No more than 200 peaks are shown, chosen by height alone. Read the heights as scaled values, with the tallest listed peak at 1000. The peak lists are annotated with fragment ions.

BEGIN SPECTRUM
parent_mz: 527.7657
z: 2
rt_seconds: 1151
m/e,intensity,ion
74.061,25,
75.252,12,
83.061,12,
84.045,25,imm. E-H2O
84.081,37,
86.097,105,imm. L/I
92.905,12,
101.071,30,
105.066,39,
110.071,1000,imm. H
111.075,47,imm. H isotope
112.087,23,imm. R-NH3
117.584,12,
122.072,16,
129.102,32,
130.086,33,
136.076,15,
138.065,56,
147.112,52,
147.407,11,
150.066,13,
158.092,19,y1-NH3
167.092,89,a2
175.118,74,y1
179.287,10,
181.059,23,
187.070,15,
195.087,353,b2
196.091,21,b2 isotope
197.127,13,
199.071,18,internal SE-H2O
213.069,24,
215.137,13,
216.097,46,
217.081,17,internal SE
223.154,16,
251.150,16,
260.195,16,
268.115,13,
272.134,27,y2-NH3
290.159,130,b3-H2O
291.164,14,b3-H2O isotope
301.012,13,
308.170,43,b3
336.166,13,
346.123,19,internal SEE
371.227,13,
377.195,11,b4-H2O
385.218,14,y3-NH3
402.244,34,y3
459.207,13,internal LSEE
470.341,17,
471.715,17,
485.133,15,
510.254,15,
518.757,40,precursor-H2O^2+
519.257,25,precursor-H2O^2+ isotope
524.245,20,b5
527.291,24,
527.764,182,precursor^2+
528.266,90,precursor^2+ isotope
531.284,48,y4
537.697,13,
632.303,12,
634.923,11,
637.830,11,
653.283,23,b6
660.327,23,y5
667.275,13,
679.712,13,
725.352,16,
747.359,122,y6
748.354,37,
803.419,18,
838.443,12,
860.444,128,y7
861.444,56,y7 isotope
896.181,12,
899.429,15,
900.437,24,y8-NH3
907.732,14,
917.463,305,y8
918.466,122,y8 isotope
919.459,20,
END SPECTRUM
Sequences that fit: {"HGLSEELNR": 0.99}
PTMs: none
Molecular formula: C43H71N15O16
Precursor error: -3.3 ppm
Backbone bonds with an ion: 7 of 8
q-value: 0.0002
Taxon: Nitrospira moscoviensis
Residues the ladder does not order: L7-N8

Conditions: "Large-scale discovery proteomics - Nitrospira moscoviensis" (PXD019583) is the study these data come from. Source organism: Nitrospira moscoviensis. Digestion enzyme: trypsin. Mass spectrometer: Q Exactive.